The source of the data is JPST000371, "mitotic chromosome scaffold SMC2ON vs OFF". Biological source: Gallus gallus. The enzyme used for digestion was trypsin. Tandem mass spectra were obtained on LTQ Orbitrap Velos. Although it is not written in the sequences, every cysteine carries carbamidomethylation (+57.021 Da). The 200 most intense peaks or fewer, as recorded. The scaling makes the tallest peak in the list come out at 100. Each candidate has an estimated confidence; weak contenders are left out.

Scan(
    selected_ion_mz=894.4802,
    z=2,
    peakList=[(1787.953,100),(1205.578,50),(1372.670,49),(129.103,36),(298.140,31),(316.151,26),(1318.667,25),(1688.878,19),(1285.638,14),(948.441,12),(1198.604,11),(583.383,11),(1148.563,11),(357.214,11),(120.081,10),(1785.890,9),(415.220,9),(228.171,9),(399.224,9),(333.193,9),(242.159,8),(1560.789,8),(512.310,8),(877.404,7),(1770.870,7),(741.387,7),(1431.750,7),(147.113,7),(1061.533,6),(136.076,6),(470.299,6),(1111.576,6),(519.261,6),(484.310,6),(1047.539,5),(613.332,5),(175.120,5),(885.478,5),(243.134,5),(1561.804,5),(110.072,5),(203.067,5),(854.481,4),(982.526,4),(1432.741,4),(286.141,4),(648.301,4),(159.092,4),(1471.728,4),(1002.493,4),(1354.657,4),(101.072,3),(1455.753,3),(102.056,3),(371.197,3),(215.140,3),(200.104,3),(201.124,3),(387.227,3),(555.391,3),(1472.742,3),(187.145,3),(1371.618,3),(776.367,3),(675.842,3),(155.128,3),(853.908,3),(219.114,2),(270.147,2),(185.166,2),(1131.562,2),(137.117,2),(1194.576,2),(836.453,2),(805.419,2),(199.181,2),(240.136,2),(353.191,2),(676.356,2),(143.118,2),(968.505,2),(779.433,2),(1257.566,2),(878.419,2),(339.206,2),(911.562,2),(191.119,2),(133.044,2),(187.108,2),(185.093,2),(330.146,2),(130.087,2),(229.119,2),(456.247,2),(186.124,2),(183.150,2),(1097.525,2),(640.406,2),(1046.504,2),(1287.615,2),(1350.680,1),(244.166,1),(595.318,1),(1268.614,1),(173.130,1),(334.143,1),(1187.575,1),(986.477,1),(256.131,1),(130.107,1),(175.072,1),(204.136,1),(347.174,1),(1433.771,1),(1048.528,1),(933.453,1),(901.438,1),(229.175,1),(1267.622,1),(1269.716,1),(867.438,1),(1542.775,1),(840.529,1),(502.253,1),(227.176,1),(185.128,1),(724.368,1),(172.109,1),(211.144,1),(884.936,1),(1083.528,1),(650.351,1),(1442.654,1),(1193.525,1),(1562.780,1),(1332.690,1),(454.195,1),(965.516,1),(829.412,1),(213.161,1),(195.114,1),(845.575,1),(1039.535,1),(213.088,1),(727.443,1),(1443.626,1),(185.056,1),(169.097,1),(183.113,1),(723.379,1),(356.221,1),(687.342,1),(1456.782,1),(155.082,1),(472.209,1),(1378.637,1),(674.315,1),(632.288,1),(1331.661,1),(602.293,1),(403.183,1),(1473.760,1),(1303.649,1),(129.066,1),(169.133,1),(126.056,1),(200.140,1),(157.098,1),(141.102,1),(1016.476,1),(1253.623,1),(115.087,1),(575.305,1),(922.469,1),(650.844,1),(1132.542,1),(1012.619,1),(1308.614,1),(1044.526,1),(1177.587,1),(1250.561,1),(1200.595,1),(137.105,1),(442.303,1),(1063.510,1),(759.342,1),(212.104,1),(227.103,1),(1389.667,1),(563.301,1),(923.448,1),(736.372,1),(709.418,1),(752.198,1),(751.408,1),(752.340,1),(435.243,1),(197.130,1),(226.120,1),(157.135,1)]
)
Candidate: VKELLGSLATQEGEWK
Probability correct: 99%
Formula: C80H130N20O26 | Theoretical neutral mass: 1786.9465 Da | Error: -0.4 ppm | Share of listed intensity explained: 49% | Backbone bonds with an ion: 14 of 15 | Organism: Gallus gallus | Observed mass: 1786.946 Da | Order not fixed by the main ion series: G13-E14
Peak annotations: 147.113 y1, 333.193 y2, 519.261 y4, 648.301 y5, 776.367 y6, 877.404 y7, 948.441 y8, 1061.533 y9, 1148.563 y10, 1205.578 y11, 1318.667 y12, 1431.750 y13, 1560.789 y14, 1688.878 y15, 228.171 b2, 357.214 b3, 470.299 b4, 583.383 b5, 640.406 b6, 727.443 b7, 840.529 b8, 911.562 b9, 1012.619 b10, 1269.716 b12, 1455.753 b14, 129.103 y1-H2O, 130.087 y1-NH3, 759.342 y6-NH3, 1187.575 y11-H2O, 1542.775 y14-H2O, 211.144 b2-NH3, 339.206 b3-H2O, 709.418 b7-H2O, 442.303 a4, 555.391 a5, 885.478 precursor-H2O++, 1787.953 precursor, 356.221 int ELL, 484.310 int KELL, 101.072 immonium Q, 102.056 immonium E, 159.092 immonium W, 130.107 y1-H2O 13C, 229.175 b2 13C, 1432.741 y13 13C, 1561.804 y14 13C